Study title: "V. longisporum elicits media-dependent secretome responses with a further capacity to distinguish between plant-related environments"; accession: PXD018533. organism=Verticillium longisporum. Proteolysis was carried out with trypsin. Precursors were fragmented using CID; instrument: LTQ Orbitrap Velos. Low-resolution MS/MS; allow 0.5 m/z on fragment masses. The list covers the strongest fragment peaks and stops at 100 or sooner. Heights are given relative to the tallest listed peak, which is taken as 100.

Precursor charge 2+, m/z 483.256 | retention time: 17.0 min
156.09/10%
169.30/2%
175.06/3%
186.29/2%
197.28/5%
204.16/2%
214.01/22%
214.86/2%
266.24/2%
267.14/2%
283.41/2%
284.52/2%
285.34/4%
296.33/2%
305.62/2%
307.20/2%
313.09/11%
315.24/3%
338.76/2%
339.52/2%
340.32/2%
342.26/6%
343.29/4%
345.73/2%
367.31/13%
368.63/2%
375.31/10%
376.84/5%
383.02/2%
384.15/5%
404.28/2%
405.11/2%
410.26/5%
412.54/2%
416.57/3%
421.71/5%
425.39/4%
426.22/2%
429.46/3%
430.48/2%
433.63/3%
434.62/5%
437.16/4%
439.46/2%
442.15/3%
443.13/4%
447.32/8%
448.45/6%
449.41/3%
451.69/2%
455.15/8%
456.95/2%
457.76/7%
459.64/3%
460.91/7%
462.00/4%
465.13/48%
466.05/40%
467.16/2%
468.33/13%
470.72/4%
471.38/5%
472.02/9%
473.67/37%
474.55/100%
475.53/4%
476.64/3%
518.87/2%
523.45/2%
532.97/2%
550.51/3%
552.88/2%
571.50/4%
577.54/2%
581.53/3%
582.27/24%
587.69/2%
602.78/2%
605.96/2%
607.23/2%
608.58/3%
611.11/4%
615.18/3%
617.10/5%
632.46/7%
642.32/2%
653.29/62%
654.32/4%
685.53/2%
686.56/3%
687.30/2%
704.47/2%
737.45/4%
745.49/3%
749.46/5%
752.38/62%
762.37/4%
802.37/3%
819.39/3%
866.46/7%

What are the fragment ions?
204.16 y2 | 367.31 y3 | 468.33 y4 | 582.27 y5 | 653.29 y6 | 752.38 y7 | 866.46 y8 | 214.01 b2 | 313.09 b3 | 384.15 b4 | 762.37 b7 | 819.39 b8 | 802.37 b8-NH3 | 474.55 precursor-H2O 2+ | 654.32 y6 M+1

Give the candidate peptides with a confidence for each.
VNVANTYGK
Confidence in the match: confident

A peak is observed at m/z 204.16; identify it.
You are looking at y2 at m/z 204.16, which corresponds to the last 2 residues (GK), charge 1+.

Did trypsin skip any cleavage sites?
No missed sites.

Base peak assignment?
m/z 474.55, ion precursor-H2O 2+, the whole peptide after loss of water.